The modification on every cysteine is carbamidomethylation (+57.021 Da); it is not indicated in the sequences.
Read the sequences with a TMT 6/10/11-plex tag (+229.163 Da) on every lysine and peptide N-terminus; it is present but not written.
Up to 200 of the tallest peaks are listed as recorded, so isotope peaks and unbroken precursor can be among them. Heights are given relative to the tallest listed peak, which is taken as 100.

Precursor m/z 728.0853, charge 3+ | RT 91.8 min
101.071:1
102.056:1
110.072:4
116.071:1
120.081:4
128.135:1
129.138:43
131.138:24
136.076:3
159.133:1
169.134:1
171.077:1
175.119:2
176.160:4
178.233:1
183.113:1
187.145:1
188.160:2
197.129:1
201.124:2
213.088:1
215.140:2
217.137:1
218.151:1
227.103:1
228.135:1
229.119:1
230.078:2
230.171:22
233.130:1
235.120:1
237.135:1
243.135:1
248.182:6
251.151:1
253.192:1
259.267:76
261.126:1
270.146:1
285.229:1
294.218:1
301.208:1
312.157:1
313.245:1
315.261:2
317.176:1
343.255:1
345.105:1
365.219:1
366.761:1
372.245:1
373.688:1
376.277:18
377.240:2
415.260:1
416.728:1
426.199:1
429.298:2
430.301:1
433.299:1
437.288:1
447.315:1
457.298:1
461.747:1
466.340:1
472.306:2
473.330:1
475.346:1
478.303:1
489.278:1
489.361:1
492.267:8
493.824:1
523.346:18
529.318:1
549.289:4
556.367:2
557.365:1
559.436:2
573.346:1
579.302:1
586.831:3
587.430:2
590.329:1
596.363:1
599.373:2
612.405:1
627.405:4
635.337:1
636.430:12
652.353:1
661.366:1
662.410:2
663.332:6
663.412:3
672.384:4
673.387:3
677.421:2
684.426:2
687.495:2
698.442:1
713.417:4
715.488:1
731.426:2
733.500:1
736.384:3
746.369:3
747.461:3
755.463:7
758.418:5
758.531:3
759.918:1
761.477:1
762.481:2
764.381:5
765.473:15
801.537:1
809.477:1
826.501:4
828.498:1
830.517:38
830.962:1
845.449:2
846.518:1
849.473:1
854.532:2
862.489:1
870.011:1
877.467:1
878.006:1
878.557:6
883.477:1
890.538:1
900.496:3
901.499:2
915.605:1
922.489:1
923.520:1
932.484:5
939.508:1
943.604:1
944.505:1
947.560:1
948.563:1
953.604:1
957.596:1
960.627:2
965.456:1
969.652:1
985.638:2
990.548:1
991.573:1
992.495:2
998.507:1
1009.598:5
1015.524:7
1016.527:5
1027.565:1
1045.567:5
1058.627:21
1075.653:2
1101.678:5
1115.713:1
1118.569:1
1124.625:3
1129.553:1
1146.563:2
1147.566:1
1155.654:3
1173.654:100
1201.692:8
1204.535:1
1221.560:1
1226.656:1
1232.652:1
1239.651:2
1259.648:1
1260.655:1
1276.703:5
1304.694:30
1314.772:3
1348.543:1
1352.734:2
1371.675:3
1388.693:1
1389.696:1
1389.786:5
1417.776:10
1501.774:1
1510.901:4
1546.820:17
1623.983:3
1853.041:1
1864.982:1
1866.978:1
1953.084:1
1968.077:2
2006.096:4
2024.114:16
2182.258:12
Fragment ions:
y1 376.277
y2 523.346
y3 636.430
y4 765.473
y5 878.557
y6 1009.598
y7 1124.625
y8 1239.651
y9 1352.734
b1 587.430
b1^2 294.218
b2 715.488
b3 830.517
b4 943.604
b4^2 472.306
b5 1058.627
b6 1173.654
b7 1304.694
b8 1417.776
b9 1546.820
y4-H2O 747.461
b6-H2O 1155.654
a1 559.436
a2 687.495
a4 915.605
a7 1276.703
a8 1389.786
parent 2182.258
internal DI-CO 201.124
internal IE-CO 215.140
internal DI 229.119
internal IE 243.135
imm Q 101.071
imm E 102.056
imm F 120.081
intact tag 230.171
tag reporter 128.135
tag reporter 129.138
tag reporter 131.138
Assignment: KQDIDDMIELFK
Confidence: very strong, 99%
Next best: n/a
Elemental formula: C90[13C]12H167N18[15N]3O28S
Calculated monoisotopic mass: 2181.2324 Da
Explained intensity: 55%
Cleavages seen: 11 of 11
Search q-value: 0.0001
Taxon: Bacillus subtilis
Observed mass: 2181.234 Da
Residues the ladder does not order: none

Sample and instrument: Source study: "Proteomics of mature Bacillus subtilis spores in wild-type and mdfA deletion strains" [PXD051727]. Sampled organism(s): Bacillus subtilis PY79. The sample: strain: PY79; material: mature spores; extract: high pH reversed-phase peptide fraction; fraction: 5. The digestion used trypsin. Spectra were acquired on Orbitrap Fusion.